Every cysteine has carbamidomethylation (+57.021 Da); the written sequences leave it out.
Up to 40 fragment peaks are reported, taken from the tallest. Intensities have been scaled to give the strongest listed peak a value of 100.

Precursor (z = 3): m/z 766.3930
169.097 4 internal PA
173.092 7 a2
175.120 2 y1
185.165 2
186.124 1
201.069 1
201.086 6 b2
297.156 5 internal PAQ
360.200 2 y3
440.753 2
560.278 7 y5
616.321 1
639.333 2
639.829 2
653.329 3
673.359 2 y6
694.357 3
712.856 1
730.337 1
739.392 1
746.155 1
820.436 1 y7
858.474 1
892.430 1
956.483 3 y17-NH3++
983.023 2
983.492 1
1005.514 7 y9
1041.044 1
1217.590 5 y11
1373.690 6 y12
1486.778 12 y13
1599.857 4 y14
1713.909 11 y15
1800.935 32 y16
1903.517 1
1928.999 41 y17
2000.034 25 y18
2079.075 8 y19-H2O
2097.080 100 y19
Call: AEPAQSNLLRPDNAFLAEQGR
Conf.: 99%
Molecular formula: C98H157N31O33
Share of listed intensity explained: 90%
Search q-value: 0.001
Protein's organism: Pseudomonas aeruginosa
Neutral mass: 2296.157 Da

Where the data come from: Sample organism: Pseudomonas aeruginosa BWHPSA046. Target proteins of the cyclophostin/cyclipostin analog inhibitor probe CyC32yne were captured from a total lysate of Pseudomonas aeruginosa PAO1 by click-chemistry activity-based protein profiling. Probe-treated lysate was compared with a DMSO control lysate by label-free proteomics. Experimental condition: strain: PAO1; material: total cell lysate; extract: streptavidin enrichment of desthiobiotin-clicked proteins. Digested with trypsin. For these measurements the instrument was Q Exactive Plus. Peaks come from MaxQuant's processed lists, in which most multiply charged fragments are given as 1+.